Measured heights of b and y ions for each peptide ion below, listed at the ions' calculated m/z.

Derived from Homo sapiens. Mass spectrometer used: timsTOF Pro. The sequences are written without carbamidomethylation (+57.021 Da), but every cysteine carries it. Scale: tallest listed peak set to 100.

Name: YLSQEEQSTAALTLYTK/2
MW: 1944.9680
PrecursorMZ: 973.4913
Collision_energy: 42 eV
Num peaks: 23
277.155 52 b2
364.187 25 b3
411.224 47 y3
492.245 56 b4
524.308 54 y4
621.288 77 b5
625.356 100 y5
738.440 46 y6
750.330 73 b6
809.477 26 y7
878.389 56 b7
880.514 34 y8
965.421 47 b8
981.562 54 y9
1066.469 13 b9
1068.594 53 y10
1196.652 24 y11
1208.543 26 b11
1321.627 46 b12
1325.695 21 y12
1422.675 29 b13
1454.737 22 y13
1535.759 13 b14

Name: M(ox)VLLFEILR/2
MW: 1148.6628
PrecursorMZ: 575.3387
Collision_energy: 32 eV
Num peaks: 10
247.111 25 b2
288.203 26 y2
360.195 85 b3
401.287 32 y3
473.279 15 b4
530.330 25 y4
677.398 94 y5
790.482 100 y6
903.566 67 y7
1002.635 15 y8

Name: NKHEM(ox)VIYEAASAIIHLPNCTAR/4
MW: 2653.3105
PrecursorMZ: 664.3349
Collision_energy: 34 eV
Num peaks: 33
311.142 22 y5^2+
328.645 39 b5^2+
347.204 24 y3
378.179 72 b6^2+
416.211 14 y7^2+
434.721 26 b7^2+
484.740 42 y8^2+
507.234 26 y4
509.247 46 b4
516.253 30 b8^2+
541.282 44 y9^2+
580.774 41 b9^2+
597.824 47 y10^2+
616.292 45 b10^2+
621.277 39 y5
633.343 43 y11^2+
651.811 37 b11^2+
656.282 46 b5
676.859 14 y12^2+
712.377 58 y13^2+
718.330 100 y6
747.896 51 y14^2+
755.350 41 b6
787.388 46 b14^2+
812.417 20 y15^2+
831.414 68 y7
868.435 18 b7
893.949 22 y16^2+
950.491 35 y17^2+
968.473 54 y8
1031.498 6 b8
1081.557 25 y9
1231.578 5 b10

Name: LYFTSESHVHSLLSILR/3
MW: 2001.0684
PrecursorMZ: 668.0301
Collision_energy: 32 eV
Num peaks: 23
277.155 19 b2
288.203 23 y2
401.287 12 y3
424.223 51 b3
469.793 24 y8^2+
488.319 18 y4
525.271 9 b4
587.856 23 y10^2+
601.285 7 b10^2+
601.403 18 y5
631.372 17 y11^2+
695.894 31 y12^2+
714.487 22 y6
739.410 69 y13^2+
789.934 34 y14^2+
801.519 21 y7
828.377 20 b7
863.468 100 y15^2+
938.578 27 y8
944.999 37 y16^2+
1037.647 17 y9
1174.705 7 y10
1477.812 4 y13

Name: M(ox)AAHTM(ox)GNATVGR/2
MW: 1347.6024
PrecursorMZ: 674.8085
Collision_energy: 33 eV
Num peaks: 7
503.294 31 y5
528.224 32 b5
674.358 70 y7
675.259 49 b6
732.280 82 b7
821.393 26 y8
922.441 100 y9

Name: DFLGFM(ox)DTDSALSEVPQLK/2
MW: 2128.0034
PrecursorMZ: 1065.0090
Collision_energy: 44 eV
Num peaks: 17
388.255 7 y3
485.308 100 y4
580.277 47 b5
584.377 41 y5
713.419 34 y6
727.312 14 b6
800.451 57 y7
913.535 30 y8
943.387 14 b8
984.572 7 y9
1058.414 30 b9
1071.604 26 y10
1145.446 28 b10
1186.631 33 y11
1287.679 38 y12
1329.567 16 b12
1402.706 34 y13